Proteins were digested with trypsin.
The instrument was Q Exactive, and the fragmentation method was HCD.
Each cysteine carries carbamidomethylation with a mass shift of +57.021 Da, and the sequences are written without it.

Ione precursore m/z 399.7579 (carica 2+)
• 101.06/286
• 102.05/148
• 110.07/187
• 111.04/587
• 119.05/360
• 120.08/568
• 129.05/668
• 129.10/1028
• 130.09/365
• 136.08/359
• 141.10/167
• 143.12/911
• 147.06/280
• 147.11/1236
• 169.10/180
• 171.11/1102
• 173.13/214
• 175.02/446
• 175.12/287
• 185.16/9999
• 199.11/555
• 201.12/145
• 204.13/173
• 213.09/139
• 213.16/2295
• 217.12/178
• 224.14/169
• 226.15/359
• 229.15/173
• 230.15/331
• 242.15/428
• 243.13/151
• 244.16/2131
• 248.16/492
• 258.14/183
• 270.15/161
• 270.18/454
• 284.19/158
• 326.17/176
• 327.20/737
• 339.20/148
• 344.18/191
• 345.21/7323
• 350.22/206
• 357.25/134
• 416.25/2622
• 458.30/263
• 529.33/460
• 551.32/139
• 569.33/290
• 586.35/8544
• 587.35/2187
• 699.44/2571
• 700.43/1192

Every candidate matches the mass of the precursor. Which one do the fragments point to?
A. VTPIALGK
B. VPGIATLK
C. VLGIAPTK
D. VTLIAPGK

Candidate C.

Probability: 99%
Peak annotations: 129.10: y1-H2O, 130.09: y1-NH3, 141.10: AP-CO internal, 143.12: LG-CO internal, 147.11: y1, 169.10: AP internal, 171.11: LG internal, 185.16: a2, 199.11: PT internal, 213.16: b2, 230.15: y2-H2O, 242.15: GIA internal, 248.16: y2, 270.15: APT internal, 270.18: b3, 327.20: y3-H2O, 339.20: GIAP internal, 345.21: y3, 350.22: y7^2, 416.25: y4, 529.33: y5, 569.33: y6-NH3, 586.35: y6, 699.44: y7